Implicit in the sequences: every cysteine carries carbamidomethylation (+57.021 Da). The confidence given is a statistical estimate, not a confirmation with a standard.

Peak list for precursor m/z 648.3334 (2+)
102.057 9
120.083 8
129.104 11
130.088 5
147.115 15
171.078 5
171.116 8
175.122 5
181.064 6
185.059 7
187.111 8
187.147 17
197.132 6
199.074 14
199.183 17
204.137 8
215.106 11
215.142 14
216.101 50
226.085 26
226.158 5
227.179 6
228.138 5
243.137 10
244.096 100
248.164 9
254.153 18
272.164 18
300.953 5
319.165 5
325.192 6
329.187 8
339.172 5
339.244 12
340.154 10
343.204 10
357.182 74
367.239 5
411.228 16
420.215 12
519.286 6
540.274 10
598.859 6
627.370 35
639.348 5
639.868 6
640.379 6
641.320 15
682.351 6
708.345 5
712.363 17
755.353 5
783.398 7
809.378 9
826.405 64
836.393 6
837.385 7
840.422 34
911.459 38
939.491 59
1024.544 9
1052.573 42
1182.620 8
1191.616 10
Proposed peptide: NELINATEYTK
Est. probability: 90%
Elemental formula: C56H90N14O21
Precursor mass error: +9.1 ppm
Share of listed intensity explained: 60%
Bonds covered: 9 of 10
Species: Brochothrix thermosphacta
Precursor neutral mass: 1294.652 Da
Order taken from the database: N1-E2
Annotation: b2 = 244.096; b3 = 357.182; y7 = 826.405; y8 = 939.491; a2 = 216.101; y9 = 1052.573; b2-H2O = 226.085; LI-CO internal = 199.183; y6 = 712.363; y3 = 411.228; y5 = 641.320; y1 = 147.115; EL-CO internal = 215.142; y1-H2O = 129.104; y4 = 540.274; b3-NH3 = 340.154; EL internal = 243.137; y2 = 248.164; y7-NH3 = 809.378; imm. E = 102.057; a3 = 329.187; LI internal = 227.179; b3-H2O = 339.172; IN internal = 228.138; y1-NH3 = 130.088
Probable second peptide in the scan: IGTIAGTYVTDGK/2 at m/z 648.36, with b2 = 171.116; y2 = 204.137; b3 = 272.164; y3 = 319.165; y4 = 420.215; y5 = 519.286; y6 = 682.351; y7 = 783.398; y8 = 840.422; y9 = 911.459; y10 = 1024.544; y12 = 1182.620

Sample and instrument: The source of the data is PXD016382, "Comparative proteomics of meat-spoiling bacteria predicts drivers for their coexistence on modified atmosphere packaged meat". The sample: material: bacterial cells; medium: meat simulation medium; time: exponential growth phase. The peptides come from proteins digested with trypsin. Recorded with HCD fragmentation (instrument: Q Exactive HF-X).